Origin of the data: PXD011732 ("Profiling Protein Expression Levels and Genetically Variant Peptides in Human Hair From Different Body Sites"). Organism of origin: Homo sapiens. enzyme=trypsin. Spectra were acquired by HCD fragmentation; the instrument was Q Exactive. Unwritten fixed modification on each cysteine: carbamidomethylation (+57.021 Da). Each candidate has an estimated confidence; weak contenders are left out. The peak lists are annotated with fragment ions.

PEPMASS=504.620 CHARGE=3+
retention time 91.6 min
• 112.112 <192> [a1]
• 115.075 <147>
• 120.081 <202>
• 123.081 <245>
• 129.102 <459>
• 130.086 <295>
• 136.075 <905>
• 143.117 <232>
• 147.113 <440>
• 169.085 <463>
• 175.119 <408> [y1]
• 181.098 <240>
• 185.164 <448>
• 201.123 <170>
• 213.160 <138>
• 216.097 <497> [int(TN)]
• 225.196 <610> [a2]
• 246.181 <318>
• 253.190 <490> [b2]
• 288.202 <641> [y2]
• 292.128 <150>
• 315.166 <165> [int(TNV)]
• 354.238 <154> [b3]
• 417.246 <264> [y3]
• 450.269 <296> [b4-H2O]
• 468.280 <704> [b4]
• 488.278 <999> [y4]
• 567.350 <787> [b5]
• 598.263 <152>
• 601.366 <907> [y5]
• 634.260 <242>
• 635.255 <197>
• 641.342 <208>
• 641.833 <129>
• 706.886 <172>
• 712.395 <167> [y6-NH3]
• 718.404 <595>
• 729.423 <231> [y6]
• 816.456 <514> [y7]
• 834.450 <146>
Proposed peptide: (+26.02)-LITNVESQLAEIR
Chance of being right: 90%
Calculated monoisotopic mass: 1510.8355 Da
Explained intensity: 55%
Bond coverage: 11 of 12
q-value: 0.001
Residues whose order the peaks leave open: L1-I2